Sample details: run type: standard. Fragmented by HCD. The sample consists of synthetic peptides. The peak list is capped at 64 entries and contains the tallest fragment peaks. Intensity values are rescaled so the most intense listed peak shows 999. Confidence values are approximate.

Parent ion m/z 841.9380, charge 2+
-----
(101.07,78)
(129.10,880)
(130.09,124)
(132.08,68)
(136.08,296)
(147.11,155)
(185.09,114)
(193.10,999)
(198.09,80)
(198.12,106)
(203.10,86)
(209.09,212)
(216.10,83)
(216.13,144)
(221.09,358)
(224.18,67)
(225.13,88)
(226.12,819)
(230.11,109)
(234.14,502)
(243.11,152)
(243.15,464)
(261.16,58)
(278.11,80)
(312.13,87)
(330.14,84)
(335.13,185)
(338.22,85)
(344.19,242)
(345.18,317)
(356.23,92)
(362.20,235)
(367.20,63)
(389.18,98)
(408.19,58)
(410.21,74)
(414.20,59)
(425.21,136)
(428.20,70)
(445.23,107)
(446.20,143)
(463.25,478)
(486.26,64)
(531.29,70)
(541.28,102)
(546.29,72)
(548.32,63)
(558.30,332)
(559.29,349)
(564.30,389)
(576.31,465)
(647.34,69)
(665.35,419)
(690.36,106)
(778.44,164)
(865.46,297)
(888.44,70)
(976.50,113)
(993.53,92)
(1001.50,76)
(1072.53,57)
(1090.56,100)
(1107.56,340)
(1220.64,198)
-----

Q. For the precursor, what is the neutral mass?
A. Computed: 1681.861 Da. Method: (m/z − 1.00728) × 2.

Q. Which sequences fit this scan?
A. GYNKLNQSLTTTQSK (0.99)

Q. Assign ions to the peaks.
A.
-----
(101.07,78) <imm. Q>
(129.10,880) <y(1)-H2O>
(130.09,124) <y(1)-NH3>
(132.08,68) <unassigned>
(136.08,296) <imm. Y>
(147.11,155) <y(1)>
(185.09,114) <internal-TT-H2O>
(193.10,999) <a(2)>
(198.09,80) <internal-QS-H2O>
(198.12,106) <unassigned>
(203.10,86) <internal-TT>
(209.09,212) <unassigned>
(216.10,83) <internal-QS>
(216.13,144) <y(2)-H2O>
(221.09,358) <b(2)>
(224.18,67) <unassigned>
(225.13,88) <unassigned>
(226.12,819) <unassigned>
(230.11,109) <internal-TQ>
(234.14,502) <y(2)>
(243.11,152) <internal-NQ>
(243.15,464) <internal-NK>
(261.16,58) <unassigned>
(278.11,80) <internal-YN>
(312.13,87) <internal-NQS-H2O>
(330.14,84) <internal-NQS>
(335.13,185) <b(3)>
(338.22,85) <unassigned>
(344.19,242) <y(3)-H2O>
(345.18,317) <y(3)-NH3>
(356.23,92) <internal-NKL>
(362.20,235) <y(3)>
(367.20,63) <unassigned>
(389.18,98) <unassigned>
(408.19,58) <unassigned>
(410.21,74) <unassigned>
(414.20,59) <unassigned>
(425.21,136) <unassigned>
(428.20,70) <unassigned>
(445.23,107) <unassigned>
(446.20,143) <b(4)-NH3>
(463.25,478) <y(4)>
(486.26,64) <unassigned>
(531.29,70) <unassigned>
(541.28,102) <unassigned>
(546.29,72) <y(5)-H2O>
(548.32,63) <a(5)>
(558.30,332) <b(5)-H2O>
(559.29,349) <b(5)-NH3>
(564.30,389) <y(5)>
(576.31,465) <b(5)>
(647.34,69) <y(6)-H2O>
(665.35,419) <y(6)>
(690.36,106) <b(6)>
(778.44,164) <y(7)>
(865.46,297) <y(8)>
(888.44,70) <unassigned>
(976.50,113) <unassigned>
(993.53,92) <y(9)>
(1001.50,76) <b(9)-NH3>
(1072.53,57) <unassigned>
(1090.56,100) <unassigned>
(1107.56,340) <y(10)>
(1220.64,198) <unassigned>
-----

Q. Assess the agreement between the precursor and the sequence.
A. A theoretical m/z of 841.9390 puts the error at -1.2 ppm.

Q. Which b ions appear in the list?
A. b2, b3, b5 and b6.

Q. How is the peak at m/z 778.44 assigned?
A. The ion y(7) accounts for m/z 778.44: the last 7 residues (LTTTQSK), charge 1+.

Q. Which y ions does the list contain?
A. y1, y2, y3, y4, y5, y6, y7, y8, y9 and y10.